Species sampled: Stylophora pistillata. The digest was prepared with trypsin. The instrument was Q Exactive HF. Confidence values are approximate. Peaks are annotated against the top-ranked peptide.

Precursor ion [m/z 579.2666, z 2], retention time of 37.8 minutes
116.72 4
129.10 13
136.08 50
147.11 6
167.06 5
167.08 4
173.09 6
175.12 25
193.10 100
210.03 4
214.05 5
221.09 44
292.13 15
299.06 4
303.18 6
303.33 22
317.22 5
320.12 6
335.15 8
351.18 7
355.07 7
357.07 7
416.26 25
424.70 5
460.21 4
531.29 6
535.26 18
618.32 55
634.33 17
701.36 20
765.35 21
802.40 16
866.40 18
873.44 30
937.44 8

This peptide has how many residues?
10 amino acid residues.

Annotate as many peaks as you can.
136.08	immonium Y
173.09	internal AT
175.12	y1
193.10	a2
221.09	b2
292.13	b3
303.18	y2
320.12	internal ATM(+15.99)
416.26	y3
424.70	y7-H2O++
460.21	y8-H2O++
531.29	y4
618.32	y5
701.36	y6-CH4SO
765.35	y6
802.40	y7-CH4SO
866.40	y7
873.44	y8-CH4SO
937.44	y8

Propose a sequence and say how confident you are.
GYATM(+15.99)SDIQR [almost certain, 99%]